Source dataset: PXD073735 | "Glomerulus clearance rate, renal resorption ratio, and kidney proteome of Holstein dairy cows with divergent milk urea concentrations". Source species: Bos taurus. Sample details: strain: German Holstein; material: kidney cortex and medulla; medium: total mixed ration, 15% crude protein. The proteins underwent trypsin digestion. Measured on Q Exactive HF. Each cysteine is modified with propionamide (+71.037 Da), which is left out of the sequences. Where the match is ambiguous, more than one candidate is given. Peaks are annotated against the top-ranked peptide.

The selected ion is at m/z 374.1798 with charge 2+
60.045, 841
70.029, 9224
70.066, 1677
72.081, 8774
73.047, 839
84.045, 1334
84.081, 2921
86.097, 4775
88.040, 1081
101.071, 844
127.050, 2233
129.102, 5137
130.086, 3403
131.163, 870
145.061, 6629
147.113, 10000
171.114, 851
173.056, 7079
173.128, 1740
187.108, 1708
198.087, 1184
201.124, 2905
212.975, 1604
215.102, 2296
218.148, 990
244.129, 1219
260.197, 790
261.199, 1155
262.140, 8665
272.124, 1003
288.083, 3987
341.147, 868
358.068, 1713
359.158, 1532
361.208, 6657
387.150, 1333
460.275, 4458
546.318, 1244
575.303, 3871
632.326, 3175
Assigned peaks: y_1 (147.113) | y_2 (262.140) | y_3 (361.208) | y_4 (460.275) | y_5 (575.303) | y_6 (632.326) | b_2 (173.056) | b_3 (288.083) | b_4 (387.150) | y_1-H2O (129.102) | y_1-NH3 (130.086) | y_2-H2O (244.129) | a_1 (88.040) | a_2 (145.061) | a_4 (359.158) | int DV-CO (187.108) | int DV (215.102) | int GDV (272.124) | immonium V (72.081) | immonium K-NH3 (84.081)
Suggested sequence: N[Deamidated]GDVVDK, 0.99
Mods: deamidation on N1
Elemental formula: C30H50N8O14
Monoisotopic mass: 746.3446 Da
Precursor mass error: +0.5 ppm
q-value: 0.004
Protein: Thioredoxin, mitochondrial (TXN2, Q95108)
Location: 141-147
Species: Bos taurus
Order taken from the database: none